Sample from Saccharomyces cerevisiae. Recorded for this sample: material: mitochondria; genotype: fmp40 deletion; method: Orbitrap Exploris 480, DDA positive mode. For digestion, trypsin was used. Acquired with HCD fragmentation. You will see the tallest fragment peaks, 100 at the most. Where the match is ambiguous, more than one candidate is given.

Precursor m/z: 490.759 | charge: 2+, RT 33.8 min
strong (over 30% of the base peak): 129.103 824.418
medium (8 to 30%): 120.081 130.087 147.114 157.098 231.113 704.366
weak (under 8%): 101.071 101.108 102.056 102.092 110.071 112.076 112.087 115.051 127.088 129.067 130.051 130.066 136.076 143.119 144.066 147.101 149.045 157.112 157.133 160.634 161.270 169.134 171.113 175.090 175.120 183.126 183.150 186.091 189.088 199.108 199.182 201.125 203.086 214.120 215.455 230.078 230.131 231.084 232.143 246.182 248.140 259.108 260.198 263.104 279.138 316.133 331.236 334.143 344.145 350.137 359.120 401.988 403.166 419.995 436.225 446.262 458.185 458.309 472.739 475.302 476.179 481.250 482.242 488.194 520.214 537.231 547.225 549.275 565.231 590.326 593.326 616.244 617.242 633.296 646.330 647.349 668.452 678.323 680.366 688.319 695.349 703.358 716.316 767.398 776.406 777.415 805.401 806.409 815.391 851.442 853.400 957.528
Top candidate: GVGSSFDALK, probability 0.99
Chemical formula: C43H69N11O15; Theoretical neutral mass: 979.4975 Da; Intensity explained: 52%; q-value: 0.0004
Peak labels:
- 129.103: a2
- 824.418: y8
- 147.114: y1
- 157.098: b2
- 120.081: imm F
- 130.087: y1-NH3
- 680.366: y6
- 331.236: y3
- 260.198: y2
- 350.137: internal SFD
- 214.120: b3
- 767.398: y7
- 446.262: y4
- 806.409: y8-H2O
- 593.326: y5
- 482.242: prec-NH3++
- 334.143: internal FDA
- 263.104: internal FD
- 101.108: imm K